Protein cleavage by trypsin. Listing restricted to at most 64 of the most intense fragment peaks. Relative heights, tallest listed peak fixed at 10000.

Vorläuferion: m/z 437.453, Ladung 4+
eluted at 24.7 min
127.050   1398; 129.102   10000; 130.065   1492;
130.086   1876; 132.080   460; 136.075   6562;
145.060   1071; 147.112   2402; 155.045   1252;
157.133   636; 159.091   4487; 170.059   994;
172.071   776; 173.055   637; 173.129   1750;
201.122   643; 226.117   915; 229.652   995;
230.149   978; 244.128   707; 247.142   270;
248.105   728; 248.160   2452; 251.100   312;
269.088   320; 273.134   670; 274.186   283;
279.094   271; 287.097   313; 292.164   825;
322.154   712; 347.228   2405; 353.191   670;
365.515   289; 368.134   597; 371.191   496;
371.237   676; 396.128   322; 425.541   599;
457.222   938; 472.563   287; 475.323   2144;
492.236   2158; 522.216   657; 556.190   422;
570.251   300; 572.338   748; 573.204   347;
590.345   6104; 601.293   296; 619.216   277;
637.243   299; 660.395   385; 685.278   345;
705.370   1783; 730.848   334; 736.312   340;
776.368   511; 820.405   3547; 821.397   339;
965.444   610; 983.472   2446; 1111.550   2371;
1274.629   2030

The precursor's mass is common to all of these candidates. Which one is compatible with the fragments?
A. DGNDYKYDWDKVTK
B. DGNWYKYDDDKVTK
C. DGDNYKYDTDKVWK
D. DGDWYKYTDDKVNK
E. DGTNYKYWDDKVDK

Pick B, DGNWYKYDDDKVTK. Compare the matched b and y ions: 8 for A, 17 for B, 2 for C, 2 for D and 2 for E.

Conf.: 99%
Ion assignments:
y1: 147.112
y2: 248.160
y3: 347.228
y4: 475.323
y5: 590.345
y6: 705.370
y6^2+: 353.191
y7: 820.405
y8: 983.472
y8^2+: 492.236
y9: 1111.550
y9^3+: 371.191
y10: 1274.629
y10^3+: 425.541
y11^2+: 730.848
b2: 173.055
b3: 287.097
y1-18: 129.102
y1-17: 130.086
y2-18: 230.149
y4-17^2+: 229.652
y5-18: 572.338
y8-18: 965.444
b2-18: 155.045
b3-18: 269.088
b5-17: 619.216
a2: 145.060
internal GN: 172.071
internal VT-28: 173.129
internal VT: 201.122
internal DK: 244.128
internal YD-28: 251.100
internal YD: 279.094
internal YK: 292.164
internal KYDD: 522.216
internal YKYD: 570.251
immonium Y: 136.075
immonium W: 159.091